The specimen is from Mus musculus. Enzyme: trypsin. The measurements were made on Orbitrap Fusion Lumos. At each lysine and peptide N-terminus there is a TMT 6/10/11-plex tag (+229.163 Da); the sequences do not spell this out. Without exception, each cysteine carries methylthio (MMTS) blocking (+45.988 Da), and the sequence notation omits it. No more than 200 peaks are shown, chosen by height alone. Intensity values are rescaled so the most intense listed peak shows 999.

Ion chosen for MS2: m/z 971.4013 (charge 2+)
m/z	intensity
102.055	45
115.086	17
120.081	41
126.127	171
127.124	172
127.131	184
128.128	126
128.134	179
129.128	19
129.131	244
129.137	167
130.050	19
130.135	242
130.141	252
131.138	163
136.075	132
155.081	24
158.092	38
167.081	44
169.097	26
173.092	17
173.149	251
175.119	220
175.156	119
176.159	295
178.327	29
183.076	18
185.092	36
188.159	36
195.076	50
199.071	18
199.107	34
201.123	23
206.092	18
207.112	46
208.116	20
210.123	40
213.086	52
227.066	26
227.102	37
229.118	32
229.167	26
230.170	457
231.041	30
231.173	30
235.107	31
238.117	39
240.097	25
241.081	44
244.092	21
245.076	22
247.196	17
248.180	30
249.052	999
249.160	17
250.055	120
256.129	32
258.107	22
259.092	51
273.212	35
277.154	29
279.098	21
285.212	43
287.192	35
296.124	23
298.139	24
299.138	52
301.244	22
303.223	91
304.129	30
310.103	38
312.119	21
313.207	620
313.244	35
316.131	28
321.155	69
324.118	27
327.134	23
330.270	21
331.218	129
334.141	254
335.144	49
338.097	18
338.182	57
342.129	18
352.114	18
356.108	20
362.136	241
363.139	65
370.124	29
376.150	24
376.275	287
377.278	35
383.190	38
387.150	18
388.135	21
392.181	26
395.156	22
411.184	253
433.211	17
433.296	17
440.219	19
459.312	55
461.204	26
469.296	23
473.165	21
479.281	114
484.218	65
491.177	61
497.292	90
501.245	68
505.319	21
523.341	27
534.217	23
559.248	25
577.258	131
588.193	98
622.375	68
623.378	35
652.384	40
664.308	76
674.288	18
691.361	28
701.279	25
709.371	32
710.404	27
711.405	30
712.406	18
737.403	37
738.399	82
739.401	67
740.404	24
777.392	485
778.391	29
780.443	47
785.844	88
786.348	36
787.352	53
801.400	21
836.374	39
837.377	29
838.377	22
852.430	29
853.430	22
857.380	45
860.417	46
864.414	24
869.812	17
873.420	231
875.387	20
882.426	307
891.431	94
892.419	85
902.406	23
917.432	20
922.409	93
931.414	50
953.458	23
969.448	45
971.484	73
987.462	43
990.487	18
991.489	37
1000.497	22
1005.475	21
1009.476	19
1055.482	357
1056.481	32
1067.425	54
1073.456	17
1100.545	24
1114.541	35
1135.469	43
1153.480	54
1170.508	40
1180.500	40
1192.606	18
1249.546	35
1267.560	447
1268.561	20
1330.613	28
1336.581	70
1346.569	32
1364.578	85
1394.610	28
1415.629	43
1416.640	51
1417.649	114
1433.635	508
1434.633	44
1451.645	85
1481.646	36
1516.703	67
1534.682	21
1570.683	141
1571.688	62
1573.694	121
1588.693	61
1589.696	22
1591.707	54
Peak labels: y1 at 175.119; y2 at 338.182; y3 at 501.245; y4 at 664.308; y5 at 777.392; y6 at 892.419; y7 at 1055.482; y8 at 1170.508; y9 at 1267.560; b1 at 411.184; y1-NH3 at 158.092; y2-NH3 at 321.155; y3-NH3 at 484.218; y6-NH3 at 875.387; y8-NH3 at 1153.480; y9-H2O at 1249.546; y10-H3PO4 at 1336.581; y11-H3PO4 at 1433.635; b3-H3PO4 at 577.258; b7-H3PO4 at 1067.425; a1 at 383.190; precursor-H3PO4++ at 922.409; int(PDY) at 376.150; int(YDL) at 392.181; int(LYY) at 440.219; int(PDYD) at 491.177; Y immonium at 136.075; intact tag at 230.170; reporter ion at 126.127; reporter ion at 127.124; reporter ion at 127.131; reporter ion at 128.128; reporter ion at 128.134; reporter ion at 129.128; reporter ion at 129.131; reporter ion at 129.137; reporter ion at 130.135; reporter ion at 130.141; reporter ion at 131.138; intact tag isotope at 231.173; y5 isotope at 778.391; y7 isotope at 1056.481; y9 isotope at 1268.561; y11-H3PO4 isotope at 1434.633
Best match: T(ph)PS(ph)PDYDLYYYR, 99%
Elemental formula: C81[13C]4H119N16[15N]O31P2; Calculated monoisotopic mass: 1940.7838 Da; Share of listed intensity explained: 40%; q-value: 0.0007; Stretches of unproven order: P2-S3